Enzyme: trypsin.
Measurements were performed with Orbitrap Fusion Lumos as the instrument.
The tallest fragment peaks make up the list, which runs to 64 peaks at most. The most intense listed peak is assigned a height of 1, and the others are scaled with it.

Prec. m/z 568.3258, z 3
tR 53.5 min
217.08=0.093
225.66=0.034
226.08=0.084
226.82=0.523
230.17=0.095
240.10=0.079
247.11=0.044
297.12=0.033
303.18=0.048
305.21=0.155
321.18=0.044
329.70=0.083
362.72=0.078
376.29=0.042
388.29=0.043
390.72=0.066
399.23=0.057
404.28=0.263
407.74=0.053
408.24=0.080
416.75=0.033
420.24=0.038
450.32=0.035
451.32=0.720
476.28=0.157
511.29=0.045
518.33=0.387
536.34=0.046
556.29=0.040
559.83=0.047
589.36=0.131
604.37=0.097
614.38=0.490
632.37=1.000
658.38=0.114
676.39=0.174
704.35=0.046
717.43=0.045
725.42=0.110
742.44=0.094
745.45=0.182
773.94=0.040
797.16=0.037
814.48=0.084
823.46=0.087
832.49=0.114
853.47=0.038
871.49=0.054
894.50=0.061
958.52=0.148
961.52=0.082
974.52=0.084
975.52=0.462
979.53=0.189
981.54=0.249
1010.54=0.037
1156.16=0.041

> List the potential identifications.
- [+304.2071]-VNNLSEQYK[+304.2071] [almost certain, 99%]

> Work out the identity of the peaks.
- 217.08: internal SE
- 305.21: intact tag
- 376.29: a1
- 404.28: b1
- 451.32: y1
- 518.33: b2
- 604.37: a3
- 614.38: y2
- 632.37: b3
- 725.42: y3-NH3
- 742.44: y3
- 745.45: b4
- 814.48: b5-H2O
- 832.49: b5
- 853.47: y4-H2O
- 871.49: y4
- 958.52: y5
- 961.52: b6

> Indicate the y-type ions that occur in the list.
y1, y2, y3, y4 and y5.

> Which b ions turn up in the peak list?
b1, b2, b3, b4, b5 and b6.

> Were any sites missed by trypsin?
No.

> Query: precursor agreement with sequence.
The error is +0.5 ppm relative to the theoretical m/z of 568.3255.